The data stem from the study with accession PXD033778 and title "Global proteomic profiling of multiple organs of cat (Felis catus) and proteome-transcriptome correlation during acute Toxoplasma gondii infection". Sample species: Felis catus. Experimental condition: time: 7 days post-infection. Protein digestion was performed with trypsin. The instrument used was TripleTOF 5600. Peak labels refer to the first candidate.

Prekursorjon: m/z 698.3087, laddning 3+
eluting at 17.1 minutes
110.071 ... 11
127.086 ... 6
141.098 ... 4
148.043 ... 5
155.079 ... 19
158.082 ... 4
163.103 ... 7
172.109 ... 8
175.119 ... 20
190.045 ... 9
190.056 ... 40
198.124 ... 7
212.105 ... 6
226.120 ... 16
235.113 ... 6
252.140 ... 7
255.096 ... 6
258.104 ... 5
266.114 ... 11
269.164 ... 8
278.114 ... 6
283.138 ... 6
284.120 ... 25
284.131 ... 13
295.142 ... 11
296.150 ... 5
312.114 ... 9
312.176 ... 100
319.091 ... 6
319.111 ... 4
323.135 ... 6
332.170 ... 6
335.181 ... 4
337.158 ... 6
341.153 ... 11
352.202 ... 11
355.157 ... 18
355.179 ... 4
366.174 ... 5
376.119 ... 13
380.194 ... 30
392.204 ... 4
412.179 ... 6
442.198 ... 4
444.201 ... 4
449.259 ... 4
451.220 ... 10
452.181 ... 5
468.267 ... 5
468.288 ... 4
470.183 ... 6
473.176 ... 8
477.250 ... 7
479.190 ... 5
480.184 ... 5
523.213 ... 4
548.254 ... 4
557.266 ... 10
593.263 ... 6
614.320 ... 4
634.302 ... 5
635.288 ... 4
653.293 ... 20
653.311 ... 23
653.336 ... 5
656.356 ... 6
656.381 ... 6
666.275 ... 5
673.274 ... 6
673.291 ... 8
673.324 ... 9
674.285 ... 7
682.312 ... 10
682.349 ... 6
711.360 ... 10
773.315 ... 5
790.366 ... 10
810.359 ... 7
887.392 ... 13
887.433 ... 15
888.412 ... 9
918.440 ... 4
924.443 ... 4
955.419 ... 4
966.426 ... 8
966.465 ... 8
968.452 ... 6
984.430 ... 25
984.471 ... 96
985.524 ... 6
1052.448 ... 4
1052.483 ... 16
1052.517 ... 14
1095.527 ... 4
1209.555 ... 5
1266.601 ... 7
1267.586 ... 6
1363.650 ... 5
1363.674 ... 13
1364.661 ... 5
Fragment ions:
m/z 175.119: y1
m/z 312.176: y2
m/z 653.293: y5
m/z 790.366: y6
m/z 444.201: y7^2+
m/z 984.471: y8
m/z 1209.555: y10
m/z 1266.601: y11
m/z 1363.650: y12
m/z 190.056: b1
m/z 319.091: b2
m/z 376.119: b3
m/z 473.176: b4
m/z 635.288: y5-H2O
m/z 966.465: y8-H2O
m/z 548.254: y9-NH3^2+
m/z 673.324: y12-H2O^2+
m/z 255.096: b2-CH4SO
m/z 666.275: b7-CH4SO
m/z 212.105: int. GPG
m/z 226.120: int. APG
m/z 283.138: int. GPQ
m/z 332.170: int. PPH
m/z 380.194: int. PGPQ
m/z 477.250: int. PGPQP
m/z 479.190: int. HPED
m/z 110.071: immonium H
m/z 1364.661: y12 isotope
Candidates, best first:
1) (+42.01)-M(+15.99)EGPGEAPGPQPPHPEDHR [99%]
Modifications: acetylation on the N-terminus and oxidation on M1; Calculated monoisotopic mass: 2091.9069 Da; Precursor mass error: -1.2 ppm; Share of listed intensity explained: 44%; Bond coverage: 13 of 18; Protein: tRNA (adenine(58)-N(1))-methyltransferase non-catalytic subunit TRM6 (TRMT6, A0ABI7X816); Position in protein: 1-19; Taxon: Felis catus; Measured neutral mass: 2091.904 Da; Residues whose order the peaks leave open: G5-A7, P10-Q11, P15-D17